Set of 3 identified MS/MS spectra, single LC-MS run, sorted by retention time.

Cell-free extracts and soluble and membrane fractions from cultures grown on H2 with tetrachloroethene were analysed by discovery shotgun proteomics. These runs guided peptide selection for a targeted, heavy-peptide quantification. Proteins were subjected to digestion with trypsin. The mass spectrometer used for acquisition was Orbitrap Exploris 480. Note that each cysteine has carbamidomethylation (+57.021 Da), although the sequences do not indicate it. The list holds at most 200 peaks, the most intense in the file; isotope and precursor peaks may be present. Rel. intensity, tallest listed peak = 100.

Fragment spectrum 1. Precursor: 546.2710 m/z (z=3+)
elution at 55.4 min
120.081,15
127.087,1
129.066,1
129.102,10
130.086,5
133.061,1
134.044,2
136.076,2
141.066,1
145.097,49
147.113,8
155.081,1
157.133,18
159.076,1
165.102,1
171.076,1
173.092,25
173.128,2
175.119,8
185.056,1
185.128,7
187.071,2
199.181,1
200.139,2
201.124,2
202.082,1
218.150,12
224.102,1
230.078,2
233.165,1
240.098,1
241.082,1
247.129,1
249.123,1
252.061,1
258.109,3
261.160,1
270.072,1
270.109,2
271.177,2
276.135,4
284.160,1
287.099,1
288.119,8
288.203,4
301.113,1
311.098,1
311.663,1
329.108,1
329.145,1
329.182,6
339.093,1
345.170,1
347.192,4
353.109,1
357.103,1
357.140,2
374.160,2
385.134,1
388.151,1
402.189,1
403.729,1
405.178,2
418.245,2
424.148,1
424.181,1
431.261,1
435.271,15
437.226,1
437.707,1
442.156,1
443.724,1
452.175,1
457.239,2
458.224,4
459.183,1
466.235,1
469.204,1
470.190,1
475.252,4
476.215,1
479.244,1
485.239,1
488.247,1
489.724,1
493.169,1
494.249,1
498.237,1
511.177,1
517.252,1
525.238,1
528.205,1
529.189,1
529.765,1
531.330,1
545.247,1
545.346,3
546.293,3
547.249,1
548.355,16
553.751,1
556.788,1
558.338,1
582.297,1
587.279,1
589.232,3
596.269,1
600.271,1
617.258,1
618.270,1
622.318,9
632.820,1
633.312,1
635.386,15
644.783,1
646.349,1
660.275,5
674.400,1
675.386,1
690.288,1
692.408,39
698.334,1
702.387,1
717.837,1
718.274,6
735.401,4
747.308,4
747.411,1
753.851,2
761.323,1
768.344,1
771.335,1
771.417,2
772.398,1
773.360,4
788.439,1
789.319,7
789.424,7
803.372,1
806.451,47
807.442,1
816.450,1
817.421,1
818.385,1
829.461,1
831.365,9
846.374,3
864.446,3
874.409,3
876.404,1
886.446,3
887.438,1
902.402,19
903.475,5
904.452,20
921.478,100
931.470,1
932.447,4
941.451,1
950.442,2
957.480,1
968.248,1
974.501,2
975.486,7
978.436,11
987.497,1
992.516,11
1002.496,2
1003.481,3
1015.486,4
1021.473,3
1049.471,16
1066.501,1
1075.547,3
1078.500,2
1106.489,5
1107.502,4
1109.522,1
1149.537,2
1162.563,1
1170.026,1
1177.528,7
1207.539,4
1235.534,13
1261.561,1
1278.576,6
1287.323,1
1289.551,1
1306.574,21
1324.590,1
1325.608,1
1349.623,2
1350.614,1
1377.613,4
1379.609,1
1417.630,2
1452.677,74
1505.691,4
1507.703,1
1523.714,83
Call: LAGMREDELFQEAK
Confidence: firm, 99%
Modified residues: none; Calculated mass: 1635.7927 Da; Mass error: -0.9 ppm; Measured neutral mass: 1635.791 Da
Peak assignments: 1523.714 (y13), 1452.677 (y12), 902.402 (b8), 157.133 (a2), 120.081 (imm(F)), 218.150 (y2), 129.102 (y1-18), 622.318 (y5), 147.113 (y1), 185.128 (b2), 329.182 (y3-18), 130.086 (y1-17), 475.252 (y4), 735.401 (y6), 1505.691 (y13-18), 458.224 (y4-17), 347.192 (y3), 773.360 (b7), 1015.486 (b9), 874.409 (a8), 864.446 (y7), 405.178 (int. FQE), 457.239 (y4-18), 200.139 (y2-18), 201.124 (y2-17), 753.851 (y13-17^2), 717.837 (y12-18^2), 698.334 (y11^2), 987.497 (a9), 329.145 (int. QEA), 1162.563 (b10), 311.663 (y5^2), 476.215 (int. FQEA), 345.170 (int. GMR)

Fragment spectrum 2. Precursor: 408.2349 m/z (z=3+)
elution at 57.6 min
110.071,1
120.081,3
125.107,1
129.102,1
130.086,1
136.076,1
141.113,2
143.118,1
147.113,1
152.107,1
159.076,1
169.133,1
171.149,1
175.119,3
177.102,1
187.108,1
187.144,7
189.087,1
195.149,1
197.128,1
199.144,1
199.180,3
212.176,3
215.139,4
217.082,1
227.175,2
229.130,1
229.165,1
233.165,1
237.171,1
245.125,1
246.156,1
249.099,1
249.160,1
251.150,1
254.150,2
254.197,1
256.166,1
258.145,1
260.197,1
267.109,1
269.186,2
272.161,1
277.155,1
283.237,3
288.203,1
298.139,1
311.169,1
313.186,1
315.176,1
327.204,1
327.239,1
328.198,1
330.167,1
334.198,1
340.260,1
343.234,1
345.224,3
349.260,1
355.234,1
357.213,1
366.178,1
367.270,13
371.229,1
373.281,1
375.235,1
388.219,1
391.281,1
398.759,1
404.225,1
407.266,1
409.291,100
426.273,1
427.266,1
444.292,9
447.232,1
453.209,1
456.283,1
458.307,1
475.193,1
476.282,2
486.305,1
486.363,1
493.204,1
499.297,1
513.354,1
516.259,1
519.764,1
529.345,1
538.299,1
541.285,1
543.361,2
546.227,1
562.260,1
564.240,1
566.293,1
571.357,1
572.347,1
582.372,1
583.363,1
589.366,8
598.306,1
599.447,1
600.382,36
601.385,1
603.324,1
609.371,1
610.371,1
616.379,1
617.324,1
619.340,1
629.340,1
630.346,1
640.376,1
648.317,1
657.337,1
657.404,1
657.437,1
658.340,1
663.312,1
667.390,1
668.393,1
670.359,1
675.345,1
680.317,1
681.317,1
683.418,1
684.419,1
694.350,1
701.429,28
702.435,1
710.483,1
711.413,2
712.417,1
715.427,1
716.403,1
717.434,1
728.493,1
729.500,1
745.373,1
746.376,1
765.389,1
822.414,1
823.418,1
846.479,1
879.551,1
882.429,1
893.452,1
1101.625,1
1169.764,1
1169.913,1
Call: HLSDIQAIIGR
Confidence: good, 90%
Modified residues: none; Calculated mass: 1221.6830 Da; Mass error: -0.1 ppm; Measured neutral mass: 1221.683 Da
Peak assignments: 345.224 (y3), 175.119 (y1), 110.071 (imm(H)), 453.209 (b4), 657.404 (y6), 529.345 (y5), 328.198 (y3-17), 566.293 (b5), 458.307 (y4), 640.376 (y6-17), 251.150 (b2), 538.299 (a5), 765.389 (b7), 694.350 (b6)
Apparently also in the isolation window: EHPEAVAAFLDHYK, 4+, precursor 407.45. Ions: 147.113 (y1), 267.109 (b2), 447.232 (y3), 493.204 (b4), 562.260 (y4), 564.240 (b5), 663.312 (b6), 675.345 (y5), 822.414 (y6), 893.452 (y7)

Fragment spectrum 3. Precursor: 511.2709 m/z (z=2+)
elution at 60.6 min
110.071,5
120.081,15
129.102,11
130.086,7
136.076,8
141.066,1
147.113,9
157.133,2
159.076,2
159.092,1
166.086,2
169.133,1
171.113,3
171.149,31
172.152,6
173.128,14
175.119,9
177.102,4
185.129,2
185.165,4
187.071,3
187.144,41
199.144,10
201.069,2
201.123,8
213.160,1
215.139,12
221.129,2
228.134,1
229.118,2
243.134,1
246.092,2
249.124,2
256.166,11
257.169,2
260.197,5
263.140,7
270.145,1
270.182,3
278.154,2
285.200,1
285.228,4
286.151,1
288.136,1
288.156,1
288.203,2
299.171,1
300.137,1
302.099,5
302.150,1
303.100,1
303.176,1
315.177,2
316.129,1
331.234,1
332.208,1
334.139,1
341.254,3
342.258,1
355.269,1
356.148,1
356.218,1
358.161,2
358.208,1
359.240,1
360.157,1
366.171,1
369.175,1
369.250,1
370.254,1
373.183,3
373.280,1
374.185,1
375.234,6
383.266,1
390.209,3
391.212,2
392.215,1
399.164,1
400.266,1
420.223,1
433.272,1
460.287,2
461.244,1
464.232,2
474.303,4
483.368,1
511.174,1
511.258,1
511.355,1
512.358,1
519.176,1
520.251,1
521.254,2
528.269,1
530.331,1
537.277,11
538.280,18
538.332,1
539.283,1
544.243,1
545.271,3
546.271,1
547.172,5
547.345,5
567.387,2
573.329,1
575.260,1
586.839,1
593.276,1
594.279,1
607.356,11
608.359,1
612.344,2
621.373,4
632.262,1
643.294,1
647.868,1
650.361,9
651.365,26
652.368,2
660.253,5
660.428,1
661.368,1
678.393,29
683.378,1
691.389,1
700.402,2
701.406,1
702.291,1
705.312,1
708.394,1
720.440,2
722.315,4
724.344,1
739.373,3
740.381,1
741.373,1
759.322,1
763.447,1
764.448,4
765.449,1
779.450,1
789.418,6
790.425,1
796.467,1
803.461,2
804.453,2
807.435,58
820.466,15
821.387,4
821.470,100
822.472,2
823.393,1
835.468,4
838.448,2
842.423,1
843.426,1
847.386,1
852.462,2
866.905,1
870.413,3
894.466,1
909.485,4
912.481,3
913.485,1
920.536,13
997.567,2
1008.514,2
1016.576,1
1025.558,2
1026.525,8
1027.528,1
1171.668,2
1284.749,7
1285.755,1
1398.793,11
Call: ADDIFTAIR
Confidence: good, 90%
Modified residues: none; Calculated mass: 1020.5240 Da; Mass error: +3.2 ppm; Measured neutral mass: 1020.527 Da
Peak assignments: 120.081 (imm(F)), 607.356 (y5), 175.119 (y1), 302.099 (b3), 835.468 (y7), 187.071 (b2), 460.287 (y4), 159.076 (a2), 720.440 (y6), 288.203 (y2), 544.243 (b5-18), 359.240 (y3), 608.359 (y5 13C), 303.100 (b3 13C)
Apparently also in the isolation window: MNLRPEEISSIIK, 3+, precursor 510.62. Ions: 147.113 (y1), 246.092 (b2), 260.197 (y2), 373.280 (y3), 547.345 (y5), 660.428 (y6), 741.373 (b6), 870.413 (b7), 1171.668 (y10), 1284.749 (y11), 1398.793 (y12)